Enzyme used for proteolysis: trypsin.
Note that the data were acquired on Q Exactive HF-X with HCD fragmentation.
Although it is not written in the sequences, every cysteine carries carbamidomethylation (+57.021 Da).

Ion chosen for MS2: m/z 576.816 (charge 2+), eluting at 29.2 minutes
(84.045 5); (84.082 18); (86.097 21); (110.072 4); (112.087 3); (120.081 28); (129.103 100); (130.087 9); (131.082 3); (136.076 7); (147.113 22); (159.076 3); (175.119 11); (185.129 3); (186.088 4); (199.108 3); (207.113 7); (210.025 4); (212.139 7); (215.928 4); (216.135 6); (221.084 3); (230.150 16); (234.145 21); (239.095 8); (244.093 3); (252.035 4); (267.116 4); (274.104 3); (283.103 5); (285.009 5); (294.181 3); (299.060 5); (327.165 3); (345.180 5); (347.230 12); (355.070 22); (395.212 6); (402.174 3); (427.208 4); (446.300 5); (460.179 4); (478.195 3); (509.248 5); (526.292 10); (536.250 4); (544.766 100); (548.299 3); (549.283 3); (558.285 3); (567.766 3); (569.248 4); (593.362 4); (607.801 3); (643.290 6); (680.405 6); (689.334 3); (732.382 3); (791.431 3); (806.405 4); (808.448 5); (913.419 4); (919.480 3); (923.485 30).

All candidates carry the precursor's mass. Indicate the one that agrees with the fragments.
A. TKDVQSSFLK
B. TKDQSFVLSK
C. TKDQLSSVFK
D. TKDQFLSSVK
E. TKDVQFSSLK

The peptide is TKDQSFVLSK (B). Matched b and y ions per candidate: 6 for A, 13 for B, 8 for C, 7 for D and 8 for E.

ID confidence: 0.99
Peak identities: 84.045 Imm-Q-NH3, 84.082 Imm-K-NH3, 86.097 Imm-L/I, 120.081 Imm-F, 129.103 y1-H2O+, 130.087 y1-NH3+, 147.113 y1+, 212.139 b2-H2O+, 216.135 y2-H2O+, 230.150 b2+, 234.145 y2+, 327.165 b3-H2O+, 345.180 b3+, 347.230 y3+, 446.300 y4+, 478.195 int(DQSF), 526.292 y9++, 593.362 y5+, 680.405 y6+, 689.334 b6-H2O+, 791.431 y7-NH3+, 806.405 b7+, 808.448 y7+, 919.480 b8+, 923.485 y8+